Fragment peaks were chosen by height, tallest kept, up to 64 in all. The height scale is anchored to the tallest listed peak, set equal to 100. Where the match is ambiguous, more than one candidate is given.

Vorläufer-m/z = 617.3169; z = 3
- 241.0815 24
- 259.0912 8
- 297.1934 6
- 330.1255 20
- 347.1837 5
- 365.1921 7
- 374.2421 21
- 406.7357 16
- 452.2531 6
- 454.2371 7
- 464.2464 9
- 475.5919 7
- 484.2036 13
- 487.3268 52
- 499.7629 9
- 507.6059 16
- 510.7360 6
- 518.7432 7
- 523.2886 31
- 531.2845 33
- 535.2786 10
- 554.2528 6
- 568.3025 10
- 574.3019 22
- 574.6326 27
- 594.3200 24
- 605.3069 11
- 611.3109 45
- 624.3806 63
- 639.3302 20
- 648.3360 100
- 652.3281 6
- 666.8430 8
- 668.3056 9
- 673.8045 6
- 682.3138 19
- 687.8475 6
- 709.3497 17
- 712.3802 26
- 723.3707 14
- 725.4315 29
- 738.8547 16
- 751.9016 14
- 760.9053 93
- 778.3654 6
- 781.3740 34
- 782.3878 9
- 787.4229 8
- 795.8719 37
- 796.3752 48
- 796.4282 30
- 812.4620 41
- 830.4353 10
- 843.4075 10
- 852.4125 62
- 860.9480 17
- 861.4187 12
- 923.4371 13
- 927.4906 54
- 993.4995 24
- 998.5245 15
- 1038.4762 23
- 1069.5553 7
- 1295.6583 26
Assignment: (ac)-SEAPKPEAADSTHINLK
Assignment confidence: 99%
PTMs: acetylation on the N-terminus
Calculated mass: 1848.9218 Da
Bond coverage: 15 of 16
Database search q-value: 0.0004
Organism: Pichia kluyveri
Neutral mass: 1848.929 Da
Order not fixed by the main ion series: L16-K17
Peaks accounted for:
241.0815: b2-H2O
259.0912: b2
297.1934: int APK
330.1255: b3
365.1921: int HIN
374.2421: y3
406.7357: y7++
452.2531: int PKPE
464.2464: y8++
484.2036: int PEAAD
487.3268: y4
499.7629: y9++
507.6059: y14+++
510.7360: b10-H2O++
523.2886: int PKPEA
531.2845: y15+++
535.2786: y10++
554.2528: b11-H2O++
574.3019: y16+++
574.6326: y16+++ 13C
594.3200: int PKPEAA
611.3109: prec-H2O+++
624.3806: y5
639.3302: y12-H2O++
648.3360: y12++
652.3281: b6
673.8045: b13-NH3++
682.3138: b13++
712.3802: y13++
725.4315: y6
738.8547: b14++
751.9016: y14-H2O++
760.9053: y14++
781.3740: b7
787.4229: y15-H2O++
795.8719: b15++
796.3752: b15++ 13C
796.4282: y15++
812.4620: y7
843.4075: b16-H2O++
852.4125: b8
860.9480: y16++
923.4371: b9
927.4906: y8
998.5245: y9
1038.4762: b10
1069.5553: y10
1295.6583: y12

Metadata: The study's record names Pichia kudriavzevii and Pichia kluyveri. Sample details: material: cells from culture; treatment: mono-culture. Protease: trypsin. Spectra from timsTOF Pro.